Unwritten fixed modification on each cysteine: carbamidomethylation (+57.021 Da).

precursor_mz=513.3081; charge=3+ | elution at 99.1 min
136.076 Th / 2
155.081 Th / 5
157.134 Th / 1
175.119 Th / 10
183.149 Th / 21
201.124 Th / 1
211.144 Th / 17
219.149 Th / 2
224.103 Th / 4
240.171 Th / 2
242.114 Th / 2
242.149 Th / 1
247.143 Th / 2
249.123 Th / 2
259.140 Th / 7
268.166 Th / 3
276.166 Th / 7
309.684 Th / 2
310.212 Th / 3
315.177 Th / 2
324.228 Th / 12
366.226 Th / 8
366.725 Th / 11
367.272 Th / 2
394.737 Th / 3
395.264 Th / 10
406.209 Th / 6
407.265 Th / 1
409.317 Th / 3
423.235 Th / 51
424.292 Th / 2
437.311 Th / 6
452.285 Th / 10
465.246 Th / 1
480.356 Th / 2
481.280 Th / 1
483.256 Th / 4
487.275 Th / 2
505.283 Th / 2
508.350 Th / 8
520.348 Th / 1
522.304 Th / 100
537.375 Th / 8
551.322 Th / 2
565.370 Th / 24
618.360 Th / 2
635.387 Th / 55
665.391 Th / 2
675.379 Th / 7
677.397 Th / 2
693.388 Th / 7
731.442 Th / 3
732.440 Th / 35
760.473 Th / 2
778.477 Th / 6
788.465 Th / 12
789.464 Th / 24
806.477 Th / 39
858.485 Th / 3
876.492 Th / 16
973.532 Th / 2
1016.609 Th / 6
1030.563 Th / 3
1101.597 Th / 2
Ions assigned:
internal GP 155.081
y1 175.119
a2 183.149
b2 211.144
internal VF-28 219.149
internal GPS-18 224.103
internal GPS 242.114
internal LAG 242.149
internal VF 247.143
internal FT 249.123
y2-17 259.140
internal GPI 268.166
y2 276.166
y5-17^2 309.684
internal PIV 310.212
b3 324.228
y6^2 366.725
internal PLLA 395.264
y3-17 406.209
a4 409.317
y3 423.235
b4 437.311
internal PLLAG 452.285
a5 480.356
y9^2 487.275
b5 508.350
y4 522.304
a6 537.375
internal PSGPIV 551.322
b6 565.370
y5-17 618.360
y5 635.387
b8-18 731.442
y6 732.440
a9 778.477
b9-18 788.465
y7 789.464
b9 806.477
y8-18 858.485
y8 876.492
b11 1016.609
y10 1030.563
y11 1101.597
Match: LPLLAGPSGPIVFTR (very high, 99%)
Modified residues: none | Matched intensity: 91% | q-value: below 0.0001 | Observed mass: 1536.902 Da | Order not fixed by the main ion series: L1-P2

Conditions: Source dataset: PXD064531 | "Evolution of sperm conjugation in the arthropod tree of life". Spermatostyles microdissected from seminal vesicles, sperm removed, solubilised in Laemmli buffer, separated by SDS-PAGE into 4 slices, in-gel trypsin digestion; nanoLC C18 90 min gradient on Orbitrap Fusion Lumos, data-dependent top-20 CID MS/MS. Sample conditions: organism: Cuerna striata; material: spermatostyles (pooled from several males); extract: SDS-PAGE gel slice, in-gel tryptic digest; fraction: gel slice 2. Protease: trypsin. The measurements were made on Orbitrap Fusion Lumos.